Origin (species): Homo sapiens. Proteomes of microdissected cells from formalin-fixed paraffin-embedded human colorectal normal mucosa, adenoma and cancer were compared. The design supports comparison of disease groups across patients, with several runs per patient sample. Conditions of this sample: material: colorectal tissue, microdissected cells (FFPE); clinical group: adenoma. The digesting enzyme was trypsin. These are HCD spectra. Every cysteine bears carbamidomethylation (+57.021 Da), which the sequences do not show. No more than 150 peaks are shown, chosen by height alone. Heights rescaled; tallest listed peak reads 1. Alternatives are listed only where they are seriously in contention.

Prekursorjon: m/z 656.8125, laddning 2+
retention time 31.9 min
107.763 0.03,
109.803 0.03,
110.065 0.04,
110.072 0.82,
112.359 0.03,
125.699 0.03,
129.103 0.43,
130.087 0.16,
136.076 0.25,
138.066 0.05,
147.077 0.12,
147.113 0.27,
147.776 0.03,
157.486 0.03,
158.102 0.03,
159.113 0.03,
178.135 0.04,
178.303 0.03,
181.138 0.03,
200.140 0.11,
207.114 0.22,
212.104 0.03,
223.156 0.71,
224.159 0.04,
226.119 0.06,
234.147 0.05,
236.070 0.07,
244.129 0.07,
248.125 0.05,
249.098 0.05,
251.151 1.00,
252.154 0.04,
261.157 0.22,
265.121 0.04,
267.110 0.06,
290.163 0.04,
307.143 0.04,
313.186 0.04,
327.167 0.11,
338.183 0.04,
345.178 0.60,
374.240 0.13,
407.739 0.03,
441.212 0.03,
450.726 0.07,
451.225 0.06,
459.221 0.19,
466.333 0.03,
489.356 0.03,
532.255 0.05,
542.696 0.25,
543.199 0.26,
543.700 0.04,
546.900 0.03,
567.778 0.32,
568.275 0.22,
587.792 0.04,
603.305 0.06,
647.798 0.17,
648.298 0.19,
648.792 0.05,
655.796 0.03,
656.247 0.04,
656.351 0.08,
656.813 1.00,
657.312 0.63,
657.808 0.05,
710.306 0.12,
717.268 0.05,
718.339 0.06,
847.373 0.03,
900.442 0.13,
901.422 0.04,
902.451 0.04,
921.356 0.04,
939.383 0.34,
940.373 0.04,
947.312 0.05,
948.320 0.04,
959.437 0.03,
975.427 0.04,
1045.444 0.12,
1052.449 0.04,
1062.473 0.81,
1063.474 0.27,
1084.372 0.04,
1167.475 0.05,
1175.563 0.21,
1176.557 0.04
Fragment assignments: y1 at 147.113; y2 at 261.157; y3 at 374.240; y5 at 603.305; y6 at 718.339; y7 at 847.373; y8 at 975.427; y9 at 1062.473; y10 at 1175.563; b2 at 251.151; b3 at 338.183; b6 at 710.306; b8 at 939.383; y1-H2O at 129.103; y1-NH3 at 130.087; y2-NH3 at 244.129; y9-NH3 at 1045.444; a2 at 223.156; precursor-H2O^2 at 647.798; precursor-NH3^2 at 648.298; precursor^2 at 656.813; Imm-H at 110.072; a2+i at 224.159; b2+i at 252.154; precursor^2+i at 657.312; precursor^2+2i at 657.808; y9+i at 1063.474; y10+i at 1176.557
Candidate peptides:
- HLSQEDNDLNK - 99%
PTMs: none | Molecular formula: C53H85N17O22 | Share of listed intensity explained: 63% | Bond coverage: 9 of 10 | Protein: Coiled-coil domain-containing protein 82 (CCDC82, Q8N4S0) | Organism: Homo sapiens | Neutral mass: 1311.610 Da